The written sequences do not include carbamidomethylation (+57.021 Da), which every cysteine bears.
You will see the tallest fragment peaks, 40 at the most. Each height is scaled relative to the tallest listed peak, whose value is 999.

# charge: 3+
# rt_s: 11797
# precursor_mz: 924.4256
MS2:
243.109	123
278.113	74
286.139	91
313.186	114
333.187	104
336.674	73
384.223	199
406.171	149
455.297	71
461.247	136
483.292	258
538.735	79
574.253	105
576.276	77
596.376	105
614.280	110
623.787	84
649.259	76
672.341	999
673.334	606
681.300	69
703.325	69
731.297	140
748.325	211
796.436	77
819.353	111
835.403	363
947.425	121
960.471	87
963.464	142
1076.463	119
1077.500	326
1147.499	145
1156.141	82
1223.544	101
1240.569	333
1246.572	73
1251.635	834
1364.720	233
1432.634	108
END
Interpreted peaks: 333.19 [y3 +TGR] | 461.25 [y5 +GA] | 672.34 [y7 +PN] | 336.67 [y7++] | 835.40 [y8 +Y] | 963.46 [y9 +Q] | 1077.50 [y10 +N] | 1240.57 [y11 +Y] | 243.11 [b3 +AGN] | 406.17 [b4 +Y] | 649.26 [b6 +DQ] | 748.33 [b7 +V] | 947.43 [b9 +AQ] | 1076.46 [b10 +E] | 1147.50 [b11 +A] | 1246.57 [b12 +V] | 1432.63 [b14 +DA] | 1223.54 [y11-NH3] | 731.30 [b7-NH3] | 278.11 [int(NY)] | 286.14 [int(AVD)]
Proposed peptide: AGNYDQVAQEAVDAVYNQYPNGATGR (99%)
PTMs: none | Precursor error: -1.2 ppm | Share of listed intensity explained: 54% | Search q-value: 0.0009 | Measured neutral mass: 2770.255 Da | Peptide ends: one end was not made by the enzyme | Order taken from the database: A1-N3, D5-Q6, A8-Q9, D13-A14, P20-N21, G22-A23, T24-R26

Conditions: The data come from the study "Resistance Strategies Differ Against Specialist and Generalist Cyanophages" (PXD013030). Sample details: organism: Synechococcus; treatment: cyanophage infection. Cleaved with trypsin. The fragmentation method was HCD, and the measurements were made on Q Exactive.